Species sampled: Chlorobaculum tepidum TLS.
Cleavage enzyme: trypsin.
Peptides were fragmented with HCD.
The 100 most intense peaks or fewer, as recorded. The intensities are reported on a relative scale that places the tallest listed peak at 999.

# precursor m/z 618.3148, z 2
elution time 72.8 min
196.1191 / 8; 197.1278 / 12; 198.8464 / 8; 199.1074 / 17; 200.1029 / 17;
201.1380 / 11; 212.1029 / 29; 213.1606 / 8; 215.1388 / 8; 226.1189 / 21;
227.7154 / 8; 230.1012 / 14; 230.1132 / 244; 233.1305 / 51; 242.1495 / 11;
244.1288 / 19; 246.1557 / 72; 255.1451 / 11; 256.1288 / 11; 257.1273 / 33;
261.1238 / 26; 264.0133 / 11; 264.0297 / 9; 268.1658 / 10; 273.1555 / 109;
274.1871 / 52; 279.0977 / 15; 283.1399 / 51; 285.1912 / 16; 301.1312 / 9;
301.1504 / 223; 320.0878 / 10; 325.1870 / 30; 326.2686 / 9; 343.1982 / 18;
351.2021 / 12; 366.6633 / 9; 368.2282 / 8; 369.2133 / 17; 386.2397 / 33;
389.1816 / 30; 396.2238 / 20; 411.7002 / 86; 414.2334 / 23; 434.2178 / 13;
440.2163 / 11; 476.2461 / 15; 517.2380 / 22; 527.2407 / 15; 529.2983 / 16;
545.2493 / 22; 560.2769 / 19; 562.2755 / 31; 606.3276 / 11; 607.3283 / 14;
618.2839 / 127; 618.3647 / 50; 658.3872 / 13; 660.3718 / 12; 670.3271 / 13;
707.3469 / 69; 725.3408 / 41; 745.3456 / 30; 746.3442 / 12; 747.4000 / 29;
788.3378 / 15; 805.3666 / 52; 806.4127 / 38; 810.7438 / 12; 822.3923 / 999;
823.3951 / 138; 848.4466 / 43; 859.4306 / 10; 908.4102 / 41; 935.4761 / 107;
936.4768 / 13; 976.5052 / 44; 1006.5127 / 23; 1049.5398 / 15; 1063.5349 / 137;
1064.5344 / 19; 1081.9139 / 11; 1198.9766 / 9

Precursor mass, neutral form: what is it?
1234.615 Da = 2 × (m/z − 1.00728).

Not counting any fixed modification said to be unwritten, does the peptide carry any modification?
No, none to report.

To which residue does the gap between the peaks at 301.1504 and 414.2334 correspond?
A difference of 113.0830 is observed; it matches leucine or isoleucine (L/I), residue mass 113.0841.

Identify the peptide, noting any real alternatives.
1. TAGAIPYQQMR - near certain

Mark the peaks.
434.2178 = y3, 562.2755 = y4, 725.3408 = y5, 822.3923 = y6, 411.7002 = y6 2+, 935.4761 = y7, 1006.5127 = y8, 1063.5349 = y9, 230.1132 = b3, 301.1504 = b4, 414.2334 = b5, 545.2493 = y4-NH3, 805.3666 = y6-NH3, 212.1029 = b3-H2O, 283.1399 = b4-H2O, 396.2238 = b5-H2O, 273.1555 = a4, 386.2397 = a5, 200.1029 = int AGA, 233.1305 = int PY-CO, 242.1495 = int GAI, 261.1238 = int PY, 389.1816 = int PYQ, 517.2380 = int PYQQ, 823.3951 = y6 13C, 936.4768 = y7 13C, 1064.5344 = y9 13C
Probable co-eluting peptide: M[+15.9949]LQTSAISDVR [z=2] - 274.1871 = y2, 476.2461 = y4, 660.3718 = y6, 747.4000 = y7, 848.4466 = y8, 976.5052 = y9